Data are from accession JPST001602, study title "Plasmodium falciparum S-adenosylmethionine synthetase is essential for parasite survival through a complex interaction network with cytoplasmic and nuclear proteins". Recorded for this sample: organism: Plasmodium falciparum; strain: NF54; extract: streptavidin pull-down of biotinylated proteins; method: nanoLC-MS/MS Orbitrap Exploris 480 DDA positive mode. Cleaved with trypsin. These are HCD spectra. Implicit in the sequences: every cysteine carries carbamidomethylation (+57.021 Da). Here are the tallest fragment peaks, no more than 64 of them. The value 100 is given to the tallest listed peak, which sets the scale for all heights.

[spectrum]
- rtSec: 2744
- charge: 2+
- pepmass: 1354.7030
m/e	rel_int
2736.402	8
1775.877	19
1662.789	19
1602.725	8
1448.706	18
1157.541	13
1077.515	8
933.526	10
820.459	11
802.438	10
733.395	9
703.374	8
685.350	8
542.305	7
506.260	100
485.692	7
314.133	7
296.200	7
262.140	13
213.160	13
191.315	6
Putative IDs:
  LVLTETYLIDVEELENTNIPFDK, probable
Modifications: none
Chemical formula: C123H194N26O42
Precursor mass error: +2.6 ppm
Matched intensity: 74%
Cleavages seen: 9 of 22
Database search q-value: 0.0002
Observed mass: 2707.391 Da
Residues the ladder does not order: L1-V2, L3-Y7, D10-V11, E12-L14, E15-T17, N18-I19, P20-F21, D22-K23
Identified fragments: y4+ = 506.260 | y15+ = 1775.877 | y14+ = 1662.789 | y12+ = 1448.706 | y2+ = 262.140 | b2+ = 213.160 | b7+ = 820.459 | b7-H2O+ = 802.438 | b8+ = 933.526 | y6+ = 733.395 | y9+ = 1077.515